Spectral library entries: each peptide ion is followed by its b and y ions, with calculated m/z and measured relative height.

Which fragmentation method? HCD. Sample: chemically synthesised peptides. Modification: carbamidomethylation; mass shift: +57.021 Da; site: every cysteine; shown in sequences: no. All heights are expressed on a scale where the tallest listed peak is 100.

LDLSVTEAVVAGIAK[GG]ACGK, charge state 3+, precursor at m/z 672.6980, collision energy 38
1387.736 = 5 y13; 1258.694 = 13 y12; 1187.656 = 20 y11; 1088.588 = 64 y10; 989.520 = 96 y9
928.499 = 5 b9; 918.483 = 100 y8; 861.461 = 18 y7; 829.430 = 9 b8; 748.377 = 77 y6
677.340 = 47 y5; 528.303 = 4 b5; 495.263 = 4 y9++; 459.745 = 4 y8++; 435.202 = 60 y4
429.234 = 6 b4; 374.692 = 8 y6++; 364.165 = 34 y3; 342.202 = 9 b3; 229.118 = 74 b2
204.134 = 16 y2; 147.113 = 19 y1

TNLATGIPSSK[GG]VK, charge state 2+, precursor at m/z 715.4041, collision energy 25
1283.695 = 1 b12; 1214.710 = 5 y11; 1101.626 = 25 y10; 1030.589 = 39 y9; 929.541 = 34 y8
872.520 = 7 y7; 759.436 = 100 y6; 671.372 = 14 b7; 607.859 = 3 y11++; 575.351 = 1 y4
558.288 = 10 b6; 501.267 = 6 b5; 400.219 = 12 b4; 380.222 = 1 y6++; 329.182 = 22 b3
246.181 = 1 y2; 216.098 = 24 b2; 147.113 = 4 y1

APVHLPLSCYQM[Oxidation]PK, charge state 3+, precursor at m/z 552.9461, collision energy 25
1252.606 = 1 y10; 1139.522 = 8 y9; 1042.470 = 6 y8; 975.508 = 17 b9; 929.386 = 67 y7
842.354 = 57 y6; 815.477 = 20 b8; 793.397 = 12 y13++; 744.871 = 11 y12++; 728.445 = 40 b7
707.336 = 5 b12++; 682.323 = 100 y5; 633.819 = 5 b11++; 626.807 = 7 y10++; 615.361 = 12 b6
570.265 = 19 y9++; 569.789 = 2 b10++; 519.260 = 43 y4; 518.309 = 50 b5; 488.258 = 10 b9++
465.196 = 25 y7++; 421.680 = 44 y6++; 408.242 = 18 b8++; 405.224 = 6 b4; 391.201 = 21 y3
364.726 = 27 b7++; 341.665 = 15 y5++; 308.184 = 37 b6++; 260.133 = 1 y4++; 259.658 = 2 b5++
244.166 = 17 y2; 169.097 = 6 b2; 147.113 = 2 y1

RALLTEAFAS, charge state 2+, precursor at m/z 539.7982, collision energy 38
973.547 = 3 b9; 902.509 = 40 b8; 851.451 = 4 y8; 755.441 = 100 b7; 684.404 = 62 b6
555.361 = 7 b5; 454.314 = 6 b4; 378.224 = 3 b7++; 342.706 = 3 b6++; 341.230 = 2 b3
324.155 = 1 y3; 177.087 = 15 y2; 106.050 = 13 y1

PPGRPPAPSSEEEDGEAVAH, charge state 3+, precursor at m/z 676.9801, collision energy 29
1777.799 = 1 y17; 1356.555 = 2 y13; 1202.580 = 1 b12; 1172.470 = 2 y11; 1085.438 = 2 y10
1073.537 = 2 b11; 966.440 = 100 y19++; 956.396 = 7 y9; 937.432 = 22 b19++; 917.914 = 13 y18++
901.913 = 23 b18++; 889.403 = 7 y17++; 857.463 = 1 b9; 852.379 = 41 b17++; 827.353 = 8 y8
816.860 = 20 b16++; 811.352 = 5 y16++; 752.339 = 6 b15++; 723.828 = 17 b14++; 698.310 = 10 y7
678.781 = 8 y13++; 673.378 = 11 b7; 666.315 = 11 b13++; 601.794 = 9 b12++; 583.283 = 13 y6
537.272 = 7 b11++; 526.262 = 2 y5; 472.751 = 2 b10++; 429.235 = 3 b9++; 408.235 = 4 b4
397.219 = 8 y4; 337.193 = 5 b7++; 326.182 = 6 y3; 227.114 = 36 y2; 195.113 = 2 b2
156.077 = 58 y1